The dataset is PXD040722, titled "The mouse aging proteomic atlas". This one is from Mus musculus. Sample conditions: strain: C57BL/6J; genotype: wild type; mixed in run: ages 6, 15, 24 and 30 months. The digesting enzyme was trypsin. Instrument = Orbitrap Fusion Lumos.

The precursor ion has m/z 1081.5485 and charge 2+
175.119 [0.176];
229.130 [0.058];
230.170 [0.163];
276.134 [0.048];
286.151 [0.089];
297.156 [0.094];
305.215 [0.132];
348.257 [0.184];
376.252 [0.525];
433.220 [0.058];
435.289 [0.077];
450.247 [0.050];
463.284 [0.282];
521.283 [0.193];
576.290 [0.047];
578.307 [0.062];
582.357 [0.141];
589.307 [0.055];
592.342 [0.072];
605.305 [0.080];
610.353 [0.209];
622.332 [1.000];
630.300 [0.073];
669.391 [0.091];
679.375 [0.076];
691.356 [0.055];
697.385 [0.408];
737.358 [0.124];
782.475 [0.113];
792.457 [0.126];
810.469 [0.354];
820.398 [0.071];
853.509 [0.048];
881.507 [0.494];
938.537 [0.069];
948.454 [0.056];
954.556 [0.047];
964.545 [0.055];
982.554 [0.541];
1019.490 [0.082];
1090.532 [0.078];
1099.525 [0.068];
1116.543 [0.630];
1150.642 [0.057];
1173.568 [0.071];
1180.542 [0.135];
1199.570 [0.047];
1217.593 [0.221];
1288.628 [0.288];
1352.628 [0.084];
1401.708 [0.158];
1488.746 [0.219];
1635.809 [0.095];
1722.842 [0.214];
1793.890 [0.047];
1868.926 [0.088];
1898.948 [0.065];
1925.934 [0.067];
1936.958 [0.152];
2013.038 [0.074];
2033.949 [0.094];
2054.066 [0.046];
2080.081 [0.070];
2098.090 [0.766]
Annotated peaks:
m/z 175.12: y1
m/z 450.25: y3
m/z 521.28: y4
m/z 622.33: y5
m/z 737.36: y6
m/z 1180.54: y10
m/z 1352.63: y12
m/z 376.25: b1
m/z 463.28: b2
m/z 610.35: b3
m/z 697.39: b4
m/z 810.47: b5
m/z 881.51: b6
m/z 982.55: b7
m/z 1150.64: b9
m/z 286.15: y2-NH3
m/z 433.22: y3-NH3
m/z 605.31: y5-NH3
m/z 820.40: y7-CH4SO
m/z 948.45: y8-CH4SO
m/z 1019.49: y9-CH4SO
m/z 1116.54: y10-CH4SO
m/z 1217.59: y11-CH4SO
m/z 1288.63: y12-CH4SO
m/z 1401.71: y13-CH4SO
m/z 1488.75: y14-CH4SO
m/z 1635.81: y15-CH4SO
m/z 1722.84: y16-CH4SO
m/z 592.34: b3-H2O
m/z 679.38: b4-H2O
m/z 792.46: b5-H2O
m/z 964.55: b7-H2O
m/z 348.26: a1
m/z 435.29: a2
m/z 582.36: a3
m/z 669.39: a4
m/z 782.48: a5
m/z 853.51: a6
m/z 954.56: a7
m/z 276.13: int(FQ)
m/z 297.16: int(PAQ)
m/z 305.22: whole tag
First choice: (tmtpro)-ASFSLATPAQM(ox)DTAFQR (confidence 99%)
Modified residues: a TMTpro tag on the N-terminus and oxidation on M11
Calculated mass: 2161.0798 Da
Explained intensity: 78%
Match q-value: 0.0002
Protein match: Kynurenine/alpha-aminoadipate aminotransferase, mitochondrial (Aadat, Q9WVM8)
Neutral mass: 2161.082 Da
Order taken from the database: P8-A9, Q10-M11, F15-Q16